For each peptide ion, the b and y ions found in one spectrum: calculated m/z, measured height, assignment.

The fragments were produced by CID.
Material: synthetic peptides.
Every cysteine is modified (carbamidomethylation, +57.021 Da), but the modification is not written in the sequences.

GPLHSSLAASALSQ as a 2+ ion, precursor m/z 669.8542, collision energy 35
-----
- 234.108;31 (y(2))
- 268.166;2 (b(3))
- 347.193;10 (y(3))
- 382.208;1 (b(8)++)
- 405.224;7 (b(4))
- 417.727;1 (b(9)++)
- 418.230;7 (y(4))
- 461.243;3 (b(10)++)
- 492.257;3 (b(5))
- 496.762;9 (b(11)++)
- 505.262;19 (y(5))
- 536.275;2 (y(11)++)
- 553.304;12 (b(12)++)
- 576.299;14 (y(6))
- 579.289;8 (b(6))
- 596.820;41 (b(13)++)
- 641.344;15 (y(13)++)
- 647.336;31 (y(7))
- 692.373;20 (b(7))
- 760.420;4 (y(8))
- 763.410;25 (b(8))
- 834.447;42 (b(9))
- 847.452;1 (y(9))
- 921.479;23 (b(10))
- 934.484;6 (y(10))
- 992.516;36 (b(11))
- 1071.543;6 (y(11))
- 1105.600;100 (b(12))
- 1184.627;1 (y(12))
- 1192.632;59 (b(13))
-----

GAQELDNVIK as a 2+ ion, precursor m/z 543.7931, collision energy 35
-----
- 257.124;10 (b(3))
- 260.197;19 (y(2))
- 351.213;1 (y(6)++)
- 359.265;7 (y(3))
- 386.167;19 (b(4))
- 415.735;1 (y(7)++)
- 473.308;18 (y(4))
- 479.764;100 (y(8)++)
- 499.251;34 (b(5))
- 515.282;3 (y(9)++)
- 588.335;67 (y(5))
- 614.278;12 (b(6))
- 701.419;46 (y(6))
- 728.321;4 (b(7))
- 827.389;19 (b(8))
- 830.462;64 (y(7))
- 940.473;56 (b(9))
- 958.520;4 (y(8))
-----

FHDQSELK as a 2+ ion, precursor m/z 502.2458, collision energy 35
-----
- 147.113;2 (y(1))
- 260.197;24 (y(2))
- 285.135;57 (b(2))
- 372.651;1 (b(6)++)
- 389.239;1 (y(3))
- 400.162;9 (b(3))
- 428.712;70 (y(7)++)
- 429.193;70 (b(7)++)
- 476.271;5 (y(4))
- 528.220;3 (b(4))
- 604.330;14 (y(5))
- 615.252;1 (b(5))
- 719.357;100 (y(6))
- 744.295;34 (b(6))
- 856.416;2 (y(7))
- 857.379;15 (b(7))
-----

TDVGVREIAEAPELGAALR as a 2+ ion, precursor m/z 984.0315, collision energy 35
-----
- 288.203;1 (y(2))
- 316.150;1 (b(3))
- 359.240;1 (y(3))
- 373.172;1 (b(4))
- 430.277;1 (y(4))
- 449.261;1 (y(9)++)
- 471.256;1 (b(9)++)
- 472.240;1 (b(5))
- 487.299;1 (y(5))
- 549.301;1 (y(11)++)
- 571.296;1 (b(11)++)
- 600.383;6 (y(6))
- 628.341;1 (b(6))
- 670.364;1 (y(13)++)
- 684.344;1 (b(13)++)
- 729.425;1 (y(7))
- 748.415;1 (y(14)++)
- 757.384;2 (b(7))
- 769.396;1 (b(15)++)
- 797.949;1 (y(15)++)
- 826.460;5 (y(16)++)
- 826.478;5 (y(8))
- 840.434;1 (b(17)++)
- 870.468;2 (b(8))
- 875.994;100 (y(17)++)
- 896.976;1 (b(18)++)
- 897.515;9 (y(9))
- 933.508;1 (y(18)++)
- 941.505;2 (b(9))
- 1026.558;2 (y(10))
- 1070.548;6 (b(10))
- 1097.595;3 (y(11))
- 1141.585;3 (b(11))
- 1210.679;2 (y(12))
- 1238.638;1 (b(12))
- 1339.722;3 (y(13))
- 1367.680;5 (b(13))
- 1480.764;1 (b(14))
- 1495.823;1 (y(14))
- 1537.786;1 (b(15))
- 1594.891;1 (y(15))
- 1608.823;1 (b(16))
- 1651.913;1 (y(16))
- 1679.860;1 (b(17))
- 1750.981;1 (y(17))
- 1792.944;1 (b(18))
-----